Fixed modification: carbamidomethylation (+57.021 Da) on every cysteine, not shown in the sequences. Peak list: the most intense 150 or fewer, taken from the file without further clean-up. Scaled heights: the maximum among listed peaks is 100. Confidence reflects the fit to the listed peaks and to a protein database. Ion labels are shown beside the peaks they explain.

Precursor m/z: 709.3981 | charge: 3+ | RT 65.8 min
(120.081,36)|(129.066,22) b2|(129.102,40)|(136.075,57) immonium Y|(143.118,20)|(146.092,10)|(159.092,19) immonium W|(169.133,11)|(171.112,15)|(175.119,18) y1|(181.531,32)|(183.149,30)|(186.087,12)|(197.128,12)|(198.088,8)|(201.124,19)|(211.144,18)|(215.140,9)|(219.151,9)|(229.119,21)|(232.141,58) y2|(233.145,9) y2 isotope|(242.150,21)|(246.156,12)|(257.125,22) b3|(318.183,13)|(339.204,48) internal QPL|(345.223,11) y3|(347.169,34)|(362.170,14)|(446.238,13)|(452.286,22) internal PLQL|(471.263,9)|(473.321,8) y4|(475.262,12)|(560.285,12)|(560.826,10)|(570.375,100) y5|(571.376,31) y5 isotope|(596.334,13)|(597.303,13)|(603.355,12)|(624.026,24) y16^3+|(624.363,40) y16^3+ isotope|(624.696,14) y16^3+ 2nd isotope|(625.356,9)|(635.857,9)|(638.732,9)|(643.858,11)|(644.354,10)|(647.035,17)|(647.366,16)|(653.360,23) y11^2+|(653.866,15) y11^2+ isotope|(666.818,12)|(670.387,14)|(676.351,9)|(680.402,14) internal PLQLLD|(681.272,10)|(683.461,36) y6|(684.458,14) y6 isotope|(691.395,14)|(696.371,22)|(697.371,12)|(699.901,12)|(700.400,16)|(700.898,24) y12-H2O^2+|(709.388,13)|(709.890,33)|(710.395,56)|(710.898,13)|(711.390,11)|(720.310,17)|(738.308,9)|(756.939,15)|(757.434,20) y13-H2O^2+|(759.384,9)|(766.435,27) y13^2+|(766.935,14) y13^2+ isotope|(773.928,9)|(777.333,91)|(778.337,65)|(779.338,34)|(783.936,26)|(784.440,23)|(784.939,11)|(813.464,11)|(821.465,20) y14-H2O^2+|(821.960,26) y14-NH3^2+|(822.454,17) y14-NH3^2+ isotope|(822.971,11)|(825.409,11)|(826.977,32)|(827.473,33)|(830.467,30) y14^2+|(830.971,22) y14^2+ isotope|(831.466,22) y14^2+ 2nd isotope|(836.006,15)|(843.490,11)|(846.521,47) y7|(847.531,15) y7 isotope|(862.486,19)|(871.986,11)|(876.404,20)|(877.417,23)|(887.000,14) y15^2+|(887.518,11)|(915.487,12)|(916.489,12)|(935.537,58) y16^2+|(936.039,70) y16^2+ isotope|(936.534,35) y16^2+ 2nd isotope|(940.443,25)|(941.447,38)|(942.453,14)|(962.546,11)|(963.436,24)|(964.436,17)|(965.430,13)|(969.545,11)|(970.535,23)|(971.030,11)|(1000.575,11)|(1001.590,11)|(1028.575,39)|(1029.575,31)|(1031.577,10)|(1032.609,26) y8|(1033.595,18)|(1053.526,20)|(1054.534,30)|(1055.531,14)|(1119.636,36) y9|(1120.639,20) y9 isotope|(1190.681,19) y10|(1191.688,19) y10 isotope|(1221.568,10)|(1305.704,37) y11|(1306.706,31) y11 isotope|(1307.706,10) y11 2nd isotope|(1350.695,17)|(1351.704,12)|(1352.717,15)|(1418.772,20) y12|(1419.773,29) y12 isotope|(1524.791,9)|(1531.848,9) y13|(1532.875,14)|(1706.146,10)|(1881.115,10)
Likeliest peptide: AGQPLQLLDASWYLPKLGR
Est. probability: 0.99
Mods: none; Formula: C99H156N26O26; Precursor mass error: +1.9 ppm; Matched intensity: 42%; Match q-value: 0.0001; From protein: 3-mercaptopyruvate sulfurtransferase (MPST, P25325); Residues: 25-43; Taxon: Homo sapiens; Stretches of unproven order: A1-G2
Probable second peptide in the scan: SLARELSGTIKEILGTAQSVGCNVDGR/4 at m/z 708.62, with 201.124 (b2), 347.169 (y3), 446.238 (y4), 560.285 (y5), 670.387 (b6), 720.310 (y6), 777.333 (y7), 876.404 (y8), 915.487 (b9), 963.436 (y9), 1028.575 (b10)

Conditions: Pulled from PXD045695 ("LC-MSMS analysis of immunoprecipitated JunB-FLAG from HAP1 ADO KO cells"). The specimen is from Homo sapiens. Sample details: strain: HAP1; material: cells; genotype: ADO knockout, transfected with JUNB-FLAG plasmid; health: chronic myelogenous leukemia derived cell line; treatment: non-targeting control siRNA; dose: 25 nM siRNA; medium: IMDM; extract: JUNB-FLAG immunoprecipitation (Flag-Trap), Arg-C digest. The instrument in this experiment was Orbitrap Eclipse; ions were fragmented by HCD.